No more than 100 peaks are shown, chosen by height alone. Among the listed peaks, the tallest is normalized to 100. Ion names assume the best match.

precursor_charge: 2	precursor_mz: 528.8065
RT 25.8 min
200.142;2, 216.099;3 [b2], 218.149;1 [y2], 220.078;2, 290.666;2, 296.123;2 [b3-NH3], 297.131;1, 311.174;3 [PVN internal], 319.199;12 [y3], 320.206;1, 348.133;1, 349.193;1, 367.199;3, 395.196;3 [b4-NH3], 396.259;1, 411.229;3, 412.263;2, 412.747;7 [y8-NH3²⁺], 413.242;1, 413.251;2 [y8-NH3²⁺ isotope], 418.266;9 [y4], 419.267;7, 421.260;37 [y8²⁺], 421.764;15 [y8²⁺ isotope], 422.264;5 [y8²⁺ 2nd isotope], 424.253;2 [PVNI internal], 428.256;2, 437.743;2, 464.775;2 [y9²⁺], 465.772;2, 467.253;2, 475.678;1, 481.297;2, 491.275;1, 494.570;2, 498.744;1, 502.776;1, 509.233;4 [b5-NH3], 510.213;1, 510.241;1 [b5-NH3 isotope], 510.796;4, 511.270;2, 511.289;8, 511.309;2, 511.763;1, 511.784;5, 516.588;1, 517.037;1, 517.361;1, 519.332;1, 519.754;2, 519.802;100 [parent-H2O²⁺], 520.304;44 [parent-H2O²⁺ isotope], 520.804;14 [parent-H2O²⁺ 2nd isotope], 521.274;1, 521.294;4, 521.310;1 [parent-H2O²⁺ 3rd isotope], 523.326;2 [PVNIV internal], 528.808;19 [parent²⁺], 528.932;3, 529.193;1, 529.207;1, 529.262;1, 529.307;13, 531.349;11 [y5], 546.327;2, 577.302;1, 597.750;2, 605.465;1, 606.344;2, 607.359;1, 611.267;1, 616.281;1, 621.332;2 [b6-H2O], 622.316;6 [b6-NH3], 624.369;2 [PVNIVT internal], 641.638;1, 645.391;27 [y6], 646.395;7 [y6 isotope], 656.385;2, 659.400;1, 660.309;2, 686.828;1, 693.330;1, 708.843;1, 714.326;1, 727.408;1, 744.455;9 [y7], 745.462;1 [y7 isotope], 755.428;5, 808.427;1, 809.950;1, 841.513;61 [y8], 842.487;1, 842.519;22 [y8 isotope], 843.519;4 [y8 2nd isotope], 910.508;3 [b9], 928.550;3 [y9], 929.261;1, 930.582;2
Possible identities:
#1 QSPVNIVTAK - 0.99
Mods: none | Molecular formula: C46H81N13O15 | Mass error: +0.9 ppm | Bonds covered: 9 of 9 | Protein match: Carbonic anhydrase 4 (CA4, Q95323) | Location: 51-60 | Observed mass: 1055.598 Da

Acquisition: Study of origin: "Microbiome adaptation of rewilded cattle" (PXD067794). Organism of origin: Bos taurus. Sample conditions: material: feces; setting: rewilded free-ranging herd, forest and coastal foraging; extract: microbial cell protein, in-gel tryptic digest. Enzyme used for proteolysis: trypsin. For these measurements the instrument was timsTOF Pro.